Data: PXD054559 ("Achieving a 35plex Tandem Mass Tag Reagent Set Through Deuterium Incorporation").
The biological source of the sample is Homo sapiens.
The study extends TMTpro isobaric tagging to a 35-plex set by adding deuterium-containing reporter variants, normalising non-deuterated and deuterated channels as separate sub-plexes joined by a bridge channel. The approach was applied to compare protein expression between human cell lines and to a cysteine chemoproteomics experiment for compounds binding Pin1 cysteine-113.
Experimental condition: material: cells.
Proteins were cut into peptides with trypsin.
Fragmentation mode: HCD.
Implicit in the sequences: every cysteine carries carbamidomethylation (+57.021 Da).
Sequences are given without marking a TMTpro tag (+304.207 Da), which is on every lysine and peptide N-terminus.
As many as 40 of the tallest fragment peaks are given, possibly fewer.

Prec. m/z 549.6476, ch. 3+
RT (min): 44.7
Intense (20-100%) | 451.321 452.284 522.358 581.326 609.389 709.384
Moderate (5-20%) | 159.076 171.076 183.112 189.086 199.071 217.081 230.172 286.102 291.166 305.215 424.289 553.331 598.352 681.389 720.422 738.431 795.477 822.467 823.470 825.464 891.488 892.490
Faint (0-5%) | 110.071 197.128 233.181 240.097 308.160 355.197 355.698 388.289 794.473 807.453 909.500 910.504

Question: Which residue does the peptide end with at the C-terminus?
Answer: Lysine, i.e. K.

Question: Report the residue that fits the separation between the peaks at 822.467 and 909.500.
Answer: Observed 87.033, residue mass 87.032, matched to serine (S).

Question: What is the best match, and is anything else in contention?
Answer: FEQLSESAK, probability 99%

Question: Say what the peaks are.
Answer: internal-SA (159.076), internal-SE-CO (189.086), internal-SE-H2O (199.071), internal-SE (217.081), intact tag (305.215), a1 (424.289), y1 (451.321), b1 (452.284), y2 (522.358), a2 (553.331), b2 (581.326), y3 (609.389), a3 (681.389), b3 (709.384), y4-H2O (720.422), y4 (738.431), a4 (794.473), y5-H2O (807.453), b4 (822.467), y5 (825.464), b5-H2O (891.488), b5 (909.500)

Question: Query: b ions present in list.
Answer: b1, b2, b3, b4 and b5.

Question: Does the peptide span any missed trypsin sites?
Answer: No.

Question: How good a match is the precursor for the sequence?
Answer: Theoretical m/z 549.6464; mass error +2.3 ppm.